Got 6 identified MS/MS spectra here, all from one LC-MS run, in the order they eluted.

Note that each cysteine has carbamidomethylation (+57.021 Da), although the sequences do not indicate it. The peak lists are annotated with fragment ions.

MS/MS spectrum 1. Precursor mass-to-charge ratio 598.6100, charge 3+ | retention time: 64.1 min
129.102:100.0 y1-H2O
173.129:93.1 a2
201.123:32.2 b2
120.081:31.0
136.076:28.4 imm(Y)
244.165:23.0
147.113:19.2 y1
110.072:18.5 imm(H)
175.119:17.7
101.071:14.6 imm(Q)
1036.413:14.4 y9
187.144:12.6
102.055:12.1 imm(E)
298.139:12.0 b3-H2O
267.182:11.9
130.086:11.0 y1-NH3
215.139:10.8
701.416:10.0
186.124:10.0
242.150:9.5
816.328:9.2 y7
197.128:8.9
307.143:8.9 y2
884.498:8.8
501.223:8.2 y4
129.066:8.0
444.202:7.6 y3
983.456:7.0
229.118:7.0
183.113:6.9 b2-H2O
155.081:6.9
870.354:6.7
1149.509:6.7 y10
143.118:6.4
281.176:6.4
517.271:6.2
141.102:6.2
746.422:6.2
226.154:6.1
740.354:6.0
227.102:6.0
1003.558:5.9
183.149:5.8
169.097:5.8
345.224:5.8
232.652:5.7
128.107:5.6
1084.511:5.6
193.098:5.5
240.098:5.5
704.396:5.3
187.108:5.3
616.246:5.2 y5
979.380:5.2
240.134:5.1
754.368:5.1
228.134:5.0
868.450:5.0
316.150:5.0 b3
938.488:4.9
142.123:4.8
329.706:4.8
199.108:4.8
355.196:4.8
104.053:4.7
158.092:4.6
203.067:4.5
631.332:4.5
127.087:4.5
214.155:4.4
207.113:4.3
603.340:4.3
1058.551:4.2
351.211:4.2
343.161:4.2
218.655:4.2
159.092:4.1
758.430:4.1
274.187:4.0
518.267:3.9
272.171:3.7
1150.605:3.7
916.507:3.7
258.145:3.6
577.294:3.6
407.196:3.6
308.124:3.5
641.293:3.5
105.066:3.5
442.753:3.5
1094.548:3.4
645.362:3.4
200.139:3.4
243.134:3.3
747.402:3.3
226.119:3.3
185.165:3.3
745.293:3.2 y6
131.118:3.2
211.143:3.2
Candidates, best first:
  SIDSLQLGYAEDGHCK picked at isotope +1 (confidence 0.90)
Taxon: Homo sapiens | Order not shown by the fragments: S1-I2, S4-Q6, G8-Y9

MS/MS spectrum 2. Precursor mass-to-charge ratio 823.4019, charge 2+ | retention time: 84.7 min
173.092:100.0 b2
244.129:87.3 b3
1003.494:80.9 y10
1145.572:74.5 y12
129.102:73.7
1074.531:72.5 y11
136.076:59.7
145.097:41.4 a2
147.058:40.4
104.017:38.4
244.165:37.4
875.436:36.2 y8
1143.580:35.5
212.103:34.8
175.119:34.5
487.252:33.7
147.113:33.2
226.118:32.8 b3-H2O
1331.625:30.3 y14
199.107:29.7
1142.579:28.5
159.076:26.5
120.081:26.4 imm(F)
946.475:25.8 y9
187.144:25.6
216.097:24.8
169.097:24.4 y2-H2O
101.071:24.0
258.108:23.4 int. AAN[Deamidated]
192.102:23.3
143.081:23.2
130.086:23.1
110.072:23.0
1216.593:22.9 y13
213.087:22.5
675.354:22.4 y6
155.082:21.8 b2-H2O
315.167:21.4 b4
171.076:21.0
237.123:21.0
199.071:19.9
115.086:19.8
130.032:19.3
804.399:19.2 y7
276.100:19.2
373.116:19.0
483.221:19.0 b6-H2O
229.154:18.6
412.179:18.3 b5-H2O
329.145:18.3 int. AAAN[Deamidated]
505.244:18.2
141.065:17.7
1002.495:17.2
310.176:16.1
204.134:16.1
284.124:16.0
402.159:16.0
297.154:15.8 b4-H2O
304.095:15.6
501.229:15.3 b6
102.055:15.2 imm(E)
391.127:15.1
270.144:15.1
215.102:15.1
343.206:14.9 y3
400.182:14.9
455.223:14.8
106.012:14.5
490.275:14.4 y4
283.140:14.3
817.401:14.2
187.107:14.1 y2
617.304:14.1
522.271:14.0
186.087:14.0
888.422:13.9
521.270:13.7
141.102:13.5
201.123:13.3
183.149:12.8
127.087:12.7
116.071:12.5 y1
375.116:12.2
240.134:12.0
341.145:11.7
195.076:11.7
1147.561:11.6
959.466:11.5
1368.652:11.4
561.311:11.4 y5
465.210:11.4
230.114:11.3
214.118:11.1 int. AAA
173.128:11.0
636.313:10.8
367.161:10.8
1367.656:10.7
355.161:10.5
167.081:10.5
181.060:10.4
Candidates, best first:
  TAAAN[Deamidated]AAAGAAENAFRAP (confidence 0.99)
Precursor mass error: +2.2 ppm | Taxon: Homo sapiens | Order not shown by the fragments: T1-A2

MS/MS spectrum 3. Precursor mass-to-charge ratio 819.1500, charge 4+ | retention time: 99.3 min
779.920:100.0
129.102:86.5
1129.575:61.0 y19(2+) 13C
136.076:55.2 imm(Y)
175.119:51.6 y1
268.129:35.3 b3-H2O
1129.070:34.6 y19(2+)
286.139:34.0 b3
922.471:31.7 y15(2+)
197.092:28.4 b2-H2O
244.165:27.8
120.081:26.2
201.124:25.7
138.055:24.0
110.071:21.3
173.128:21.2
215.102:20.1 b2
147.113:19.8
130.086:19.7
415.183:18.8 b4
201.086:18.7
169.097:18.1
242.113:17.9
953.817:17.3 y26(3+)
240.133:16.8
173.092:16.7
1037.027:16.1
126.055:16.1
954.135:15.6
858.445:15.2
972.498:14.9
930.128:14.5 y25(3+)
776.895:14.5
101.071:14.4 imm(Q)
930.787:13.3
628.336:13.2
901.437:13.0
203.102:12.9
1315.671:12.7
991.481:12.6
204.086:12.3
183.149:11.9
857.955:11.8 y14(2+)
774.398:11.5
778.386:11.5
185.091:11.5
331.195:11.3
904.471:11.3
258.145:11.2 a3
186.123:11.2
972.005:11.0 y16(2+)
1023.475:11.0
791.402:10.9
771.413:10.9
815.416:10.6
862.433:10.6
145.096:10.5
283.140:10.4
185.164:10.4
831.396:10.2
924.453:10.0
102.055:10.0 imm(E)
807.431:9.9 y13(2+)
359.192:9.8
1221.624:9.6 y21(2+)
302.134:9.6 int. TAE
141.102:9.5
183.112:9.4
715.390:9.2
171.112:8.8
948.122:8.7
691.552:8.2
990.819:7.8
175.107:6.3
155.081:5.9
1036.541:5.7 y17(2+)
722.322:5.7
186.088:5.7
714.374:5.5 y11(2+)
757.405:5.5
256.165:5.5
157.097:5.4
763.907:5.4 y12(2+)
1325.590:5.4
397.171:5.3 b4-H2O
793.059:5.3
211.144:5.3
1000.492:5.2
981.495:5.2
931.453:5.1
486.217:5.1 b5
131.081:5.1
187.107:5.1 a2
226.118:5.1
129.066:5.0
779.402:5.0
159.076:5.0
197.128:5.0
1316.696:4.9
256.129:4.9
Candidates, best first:
  [Acetyl]-ATAEASGSDGKGQEVETSVTYYRLEEVAKR (confidence 0.90)
Precursor mass error: -2.7 ppm | Taxon: Homo sapiens | Order not shown by the fragments: A1-T2, S6-D9, G10-K11, G12-Q13, T20-K29

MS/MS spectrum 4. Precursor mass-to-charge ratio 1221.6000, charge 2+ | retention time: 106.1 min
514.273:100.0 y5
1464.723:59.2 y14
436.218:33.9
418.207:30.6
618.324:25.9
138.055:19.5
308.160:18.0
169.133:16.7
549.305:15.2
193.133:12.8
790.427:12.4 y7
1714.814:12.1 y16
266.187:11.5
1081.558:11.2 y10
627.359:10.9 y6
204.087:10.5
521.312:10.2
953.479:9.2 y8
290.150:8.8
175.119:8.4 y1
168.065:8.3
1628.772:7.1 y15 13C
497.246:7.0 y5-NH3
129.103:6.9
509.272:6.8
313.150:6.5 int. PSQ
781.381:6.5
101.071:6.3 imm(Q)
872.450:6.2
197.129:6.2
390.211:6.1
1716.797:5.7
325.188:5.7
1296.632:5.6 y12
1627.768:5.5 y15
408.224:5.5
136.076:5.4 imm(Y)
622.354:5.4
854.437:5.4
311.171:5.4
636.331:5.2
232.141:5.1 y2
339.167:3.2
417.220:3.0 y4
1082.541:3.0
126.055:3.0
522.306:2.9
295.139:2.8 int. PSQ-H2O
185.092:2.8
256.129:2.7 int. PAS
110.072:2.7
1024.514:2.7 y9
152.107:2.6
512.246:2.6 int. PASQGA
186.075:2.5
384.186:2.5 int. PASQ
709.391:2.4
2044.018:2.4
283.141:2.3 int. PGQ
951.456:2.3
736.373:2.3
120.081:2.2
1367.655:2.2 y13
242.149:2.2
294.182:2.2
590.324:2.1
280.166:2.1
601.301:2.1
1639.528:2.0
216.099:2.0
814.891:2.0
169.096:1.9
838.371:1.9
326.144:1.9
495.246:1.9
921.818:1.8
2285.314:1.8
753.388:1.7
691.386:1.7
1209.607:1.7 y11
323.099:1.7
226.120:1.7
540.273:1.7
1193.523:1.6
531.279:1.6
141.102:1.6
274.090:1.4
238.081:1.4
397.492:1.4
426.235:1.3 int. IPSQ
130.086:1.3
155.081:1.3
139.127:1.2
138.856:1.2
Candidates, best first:
  [Acetyl]-M[Oxidation]IPSQISYPASQGAYYIPGQGR (confidence 0.90)
Precursor mass error: +6.9 ppm | Taxon: Homo sapiens | Order not shown by the fragments: M1-I6, G19-Q20

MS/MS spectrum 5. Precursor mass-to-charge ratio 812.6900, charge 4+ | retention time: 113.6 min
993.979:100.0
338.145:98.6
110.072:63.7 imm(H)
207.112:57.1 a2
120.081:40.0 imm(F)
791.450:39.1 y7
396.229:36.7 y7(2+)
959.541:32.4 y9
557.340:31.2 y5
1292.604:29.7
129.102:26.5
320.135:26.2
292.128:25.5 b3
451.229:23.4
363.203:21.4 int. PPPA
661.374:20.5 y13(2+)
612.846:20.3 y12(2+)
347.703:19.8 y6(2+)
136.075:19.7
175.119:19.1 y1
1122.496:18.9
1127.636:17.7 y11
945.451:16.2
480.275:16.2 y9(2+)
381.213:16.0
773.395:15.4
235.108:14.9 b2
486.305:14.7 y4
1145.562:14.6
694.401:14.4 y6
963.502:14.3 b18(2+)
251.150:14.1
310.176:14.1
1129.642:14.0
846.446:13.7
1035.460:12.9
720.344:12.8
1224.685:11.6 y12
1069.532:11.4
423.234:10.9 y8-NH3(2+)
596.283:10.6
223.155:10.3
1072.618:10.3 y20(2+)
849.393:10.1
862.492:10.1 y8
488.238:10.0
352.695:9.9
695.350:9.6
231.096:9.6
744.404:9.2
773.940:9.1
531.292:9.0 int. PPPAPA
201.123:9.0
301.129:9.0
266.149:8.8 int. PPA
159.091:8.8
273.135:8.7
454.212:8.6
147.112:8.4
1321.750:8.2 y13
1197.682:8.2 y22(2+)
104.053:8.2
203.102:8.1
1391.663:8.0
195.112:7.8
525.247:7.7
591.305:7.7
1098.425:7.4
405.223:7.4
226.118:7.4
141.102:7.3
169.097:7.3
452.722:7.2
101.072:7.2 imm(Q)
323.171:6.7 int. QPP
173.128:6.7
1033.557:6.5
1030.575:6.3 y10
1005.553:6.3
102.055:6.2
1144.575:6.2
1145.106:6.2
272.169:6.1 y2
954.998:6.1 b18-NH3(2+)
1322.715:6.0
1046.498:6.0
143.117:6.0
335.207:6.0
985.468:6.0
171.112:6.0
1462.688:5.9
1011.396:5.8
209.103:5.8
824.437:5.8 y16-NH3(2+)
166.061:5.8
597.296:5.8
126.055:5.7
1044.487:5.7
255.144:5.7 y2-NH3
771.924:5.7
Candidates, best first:
  SFGFGGSNVHIILRPNTQPPPAPAPHATLPR picked at isotope +1 (confidence 0.90)
Taxon: Homo sapiens | Order not shown by the fragments: S1-F2, F4-V9, H10-I11, I12-Q18, T28-L29

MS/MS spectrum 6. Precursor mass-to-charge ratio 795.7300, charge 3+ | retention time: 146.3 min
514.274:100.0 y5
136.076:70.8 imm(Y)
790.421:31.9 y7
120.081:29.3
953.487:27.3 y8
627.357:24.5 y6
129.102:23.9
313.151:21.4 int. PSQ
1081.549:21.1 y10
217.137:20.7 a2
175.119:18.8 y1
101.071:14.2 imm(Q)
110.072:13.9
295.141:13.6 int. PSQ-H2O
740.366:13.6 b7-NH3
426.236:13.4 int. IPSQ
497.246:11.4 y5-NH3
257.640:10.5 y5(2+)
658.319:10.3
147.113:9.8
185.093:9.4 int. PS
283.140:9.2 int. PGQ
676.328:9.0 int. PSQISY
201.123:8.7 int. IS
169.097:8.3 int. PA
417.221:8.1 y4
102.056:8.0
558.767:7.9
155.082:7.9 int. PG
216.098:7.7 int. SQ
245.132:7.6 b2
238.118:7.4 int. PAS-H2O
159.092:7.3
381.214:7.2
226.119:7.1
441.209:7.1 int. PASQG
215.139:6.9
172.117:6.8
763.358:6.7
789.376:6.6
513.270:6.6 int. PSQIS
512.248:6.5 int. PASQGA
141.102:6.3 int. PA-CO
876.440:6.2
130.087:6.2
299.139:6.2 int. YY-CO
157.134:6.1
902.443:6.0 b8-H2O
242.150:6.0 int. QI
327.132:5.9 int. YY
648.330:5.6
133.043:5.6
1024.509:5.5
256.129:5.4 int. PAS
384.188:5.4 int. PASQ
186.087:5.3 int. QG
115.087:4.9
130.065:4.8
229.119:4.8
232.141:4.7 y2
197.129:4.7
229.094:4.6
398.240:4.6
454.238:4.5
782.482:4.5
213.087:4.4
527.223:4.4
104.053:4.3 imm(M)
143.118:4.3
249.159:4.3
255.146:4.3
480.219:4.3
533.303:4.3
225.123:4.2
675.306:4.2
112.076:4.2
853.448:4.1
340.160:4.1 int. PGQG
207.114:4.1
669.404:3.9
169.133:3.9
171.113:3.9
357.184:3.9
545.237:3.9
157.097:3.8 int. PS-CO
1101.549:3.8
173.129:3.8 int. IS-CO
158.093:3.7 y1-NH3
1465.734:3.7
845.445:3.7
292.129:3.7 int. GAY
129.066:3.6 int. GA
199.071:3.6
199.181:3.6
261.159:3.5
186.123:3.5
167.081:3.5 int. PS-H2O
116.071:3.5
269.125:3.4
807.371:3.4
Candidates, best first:
  MIPSQISYPASQGAYYIPGQGR picked at isotope +1 (confidence 0.90)
Taxon: Homo sapiens | Order not shown by the fragments: M1-I2, P3-Q12, G13-A14, G19-Q20

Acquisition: This one is from Homo sapiens. The sample: strain: ZR-75-1; material: cultured breast cancer cells; health: breast carcinoma cell line; method: label-free LC-MS/MS, Q Exactive. Tandem mass spectra were obtained by HCD.